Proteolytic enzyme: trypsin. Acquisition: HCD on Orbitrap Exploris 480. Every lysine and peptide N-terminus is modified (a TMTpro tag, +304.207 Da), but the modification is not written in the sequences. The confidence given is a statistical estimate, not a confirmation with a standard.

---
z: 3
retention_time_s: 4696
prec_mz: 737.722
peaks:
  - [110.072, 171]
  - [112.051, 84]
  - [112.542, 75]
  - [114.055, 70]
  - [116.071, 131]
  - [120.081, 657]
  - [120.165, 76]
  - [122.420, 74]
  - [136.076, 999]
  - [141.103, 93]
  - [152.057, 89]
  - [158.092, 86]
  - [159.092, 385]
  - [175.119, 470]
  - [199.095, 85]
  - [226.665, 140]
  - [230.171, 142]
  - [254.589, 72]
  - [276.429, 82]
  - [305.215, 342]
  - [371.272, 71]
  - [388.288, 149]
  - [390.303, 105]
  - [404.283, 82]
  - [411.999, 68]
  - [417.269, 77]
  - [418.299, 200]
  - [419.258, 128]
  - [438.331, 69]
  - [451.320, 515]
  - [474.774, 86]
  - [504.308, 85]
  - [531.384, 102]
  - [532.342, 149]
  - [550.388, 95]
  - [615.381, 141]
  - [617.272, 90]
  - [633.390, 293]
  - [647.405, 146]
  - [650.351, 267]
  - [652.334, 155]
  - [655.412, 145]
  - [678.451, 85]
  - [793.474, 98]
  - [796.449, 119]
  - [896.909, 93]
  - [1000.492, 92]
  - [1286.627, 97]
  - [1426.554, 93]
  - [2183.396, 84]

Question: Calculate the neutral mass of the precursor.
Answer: Mass (neutral) 2210.144 Da, computed as (m/z − 1.00728) × 3.

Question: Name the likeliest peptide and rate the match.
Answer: IIFDDFREAYYWLR
Estimated confidence: firm

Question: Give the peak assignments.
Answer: 175.119 y1 | 1000.492 y7 | 652.334 y9++ | 418.299 b1 | 531.384 b2 | 678.451 b3 | 793.474 b4 | 158.092 y1-NH3 | 1286.627 y9-NH3 | 390.303 a1 | 120.081 Imm-F | 136.076 Imm-Y | 159.092 Imm-W | 305.215 whole tag

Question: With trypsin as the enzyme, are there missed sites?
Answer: missed=1; after R7.

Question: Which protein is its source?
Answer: Dolichyl-diphosphooligosaccharide--protein glycosyltransferase subunit STT3A (STT3A, P46977), residues 500 to 513.

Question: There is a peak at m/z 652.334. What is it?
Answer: The signal at m/z 652.334 corresponds to y9++, namely the last 9 residues (FREAYYWLR), charge 2+.

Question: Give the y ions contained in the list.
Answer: y1, y7 and y9.